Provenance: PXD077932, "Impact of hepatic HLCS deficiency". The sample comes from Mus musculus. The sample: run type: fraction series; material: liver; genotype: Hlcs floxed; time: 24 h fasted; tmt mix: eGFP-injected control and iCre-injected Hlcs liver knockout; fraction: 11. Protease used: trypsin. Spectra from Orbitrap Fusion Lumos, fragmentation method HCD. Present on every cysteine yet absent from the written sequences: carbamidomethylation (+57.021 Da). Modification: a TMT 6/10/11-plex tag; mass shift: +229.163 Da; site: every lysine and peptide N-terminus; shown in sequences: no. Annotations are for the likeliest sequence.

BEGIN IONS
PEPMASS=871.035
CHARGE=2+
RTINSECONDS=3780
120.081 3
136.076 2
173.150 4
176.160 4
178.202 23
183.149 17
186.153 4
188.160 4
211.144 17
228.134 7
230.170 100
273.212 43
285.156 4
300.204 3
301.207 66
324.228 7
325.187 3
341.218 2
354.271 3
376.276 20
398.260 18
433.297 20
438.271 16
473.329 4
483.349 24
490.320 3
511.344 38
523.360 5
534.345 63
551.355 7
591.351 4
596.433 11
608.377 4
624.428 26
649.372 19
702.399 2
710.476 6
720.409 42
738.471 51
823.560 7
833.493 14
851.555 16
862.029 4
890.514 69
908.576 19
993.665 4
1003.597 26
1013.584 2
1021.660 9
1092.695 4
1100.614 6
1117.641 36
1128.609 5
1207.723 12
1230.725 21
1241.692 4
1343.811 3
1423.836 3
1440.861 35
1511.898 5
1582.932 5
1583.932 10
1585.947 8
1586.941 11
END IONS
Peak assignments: 183.149 = internal PI-CO; 211.144 = internal PI; 228.134 = internal IN; 230.170 = whole tag; 273.212 = a1; 285.156 = internal NIG; 301.207 = b1; 324.228 = internal PII; 341.218 = internal IIN; 376.276 = y1; 398.260 = b2; 433.297 = y2; 438.271 = internal PIIN; 483.349 = a3; 511.344 = b3; 534.345 = y3; 551.355 = internal PIINI; 596.433 = a4; 608.377 = internal PIINIG; 624.428 = b4; 649.372 = y4; 702.399 = y5-H2O; 710.476 = a5; 720.409 = y5; 738.471 = b5; 823.560 = a6; 833.493 = y6; 851.555 = b6; 862.029 = precursor-H2O^2; 890.514 = y7; 908.576 = b7; 993.665 = a8; 1003.597 = y8; 1021.660 = b8; 1092.695 = b9; 1100.614 = y9-NH3; 1117.641 = y9; 1207.723 = b10; 1230.725 = y10; 1343.811 = y11; 1423.836 = y12-NH3; 1440.861 = y12
Peptide candidates:
* APIINIGIADTGK - confident
PTMs: only the fixed ones
Molecular formula: C73[13C]8H139N17[15N]2O22
Monoisotopic mass: 1740.0551 Da
Share of listed intensity explained: 89%
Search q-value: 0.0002
Measured neutral mass: 1740.055 Da
Stretches of unproven order: none